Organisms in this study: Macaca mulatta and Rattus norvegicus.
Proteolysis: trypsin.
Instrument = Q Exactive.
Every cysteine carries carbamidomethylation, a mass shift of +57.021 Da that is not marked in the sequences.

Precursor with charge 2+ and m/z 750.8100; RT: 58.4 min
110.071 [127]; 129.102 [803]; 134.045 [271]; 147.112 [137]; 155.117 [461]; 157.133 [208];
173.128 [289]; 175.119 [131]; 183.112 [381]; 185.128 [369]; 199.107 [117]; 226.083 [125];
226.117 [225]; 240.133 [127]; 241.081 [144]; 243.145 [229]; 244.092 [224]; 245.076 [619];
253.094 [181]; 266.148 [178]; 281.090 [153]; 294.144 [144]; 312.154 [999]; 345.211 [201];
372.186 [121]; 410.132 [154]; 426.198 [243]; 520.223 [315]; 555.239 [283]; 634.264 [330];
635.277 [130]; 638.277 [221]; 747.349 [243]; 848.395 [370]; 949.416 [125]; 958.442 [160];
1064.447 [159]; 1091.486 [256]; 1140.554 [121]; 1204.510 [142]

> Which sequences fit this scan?
S[Phospho]LENETLNKEED (prob. 0.99)

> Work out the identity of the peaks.
134.045: y1+
520.223: y4+
634.264: y5+
747.349: y6+
848.395: y7+
1091.486: y9+
281.090: b2+
410.132: b3+
555.239: b9++
245.076: y2-H2O+
183.112: b2-H3PO4+
312.154: b3-H3PO4+
426.198: b4-H3PO4+
1140.554: b10-H3PO4+
253.094: a2+
226.083: internal EN-H2O
243.145: internal NK
244.092: internal EN
372.186: internal NKE